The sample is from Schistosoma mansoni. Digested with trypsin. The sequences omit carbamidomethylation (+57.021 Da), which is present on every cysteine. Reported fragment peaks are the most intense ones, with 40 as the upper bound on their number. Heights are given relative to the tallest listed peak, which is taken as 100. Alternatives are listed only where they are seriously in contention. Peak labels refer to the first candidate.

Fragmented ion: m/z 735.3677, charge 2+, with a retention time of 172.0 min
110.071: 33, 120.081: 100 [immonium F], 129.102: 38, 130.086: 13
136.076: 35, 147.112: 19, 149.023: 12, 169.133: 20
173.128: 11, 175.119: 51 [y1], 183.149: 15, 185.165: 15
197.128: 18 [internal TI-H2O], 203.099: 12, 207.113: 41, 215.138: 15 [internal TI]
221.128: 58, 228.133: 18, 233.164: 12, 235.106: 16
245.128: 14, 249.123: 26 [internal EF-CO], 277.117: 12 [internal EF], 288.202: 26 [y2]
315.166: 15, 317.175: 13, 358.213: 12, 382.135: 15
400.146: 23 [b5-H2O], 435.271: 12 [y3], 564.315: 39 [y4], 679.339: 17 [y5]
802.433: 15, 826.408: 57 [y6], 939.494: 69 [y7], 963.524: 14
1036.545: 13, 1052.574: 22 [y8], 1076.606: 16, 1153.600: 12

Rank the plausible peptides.
DGSGTIIFDEFLR (confidence 99%)

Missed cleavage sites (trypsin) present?
Missed cleavages: none.

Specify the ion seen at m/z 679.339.
The signal at m/z 679.339 corresponds to y5, namely the last 5 residues (DEFLR), charge 1+.

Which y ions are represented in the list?
y1, y2, y3, y4, y5, y6, y7 and y8.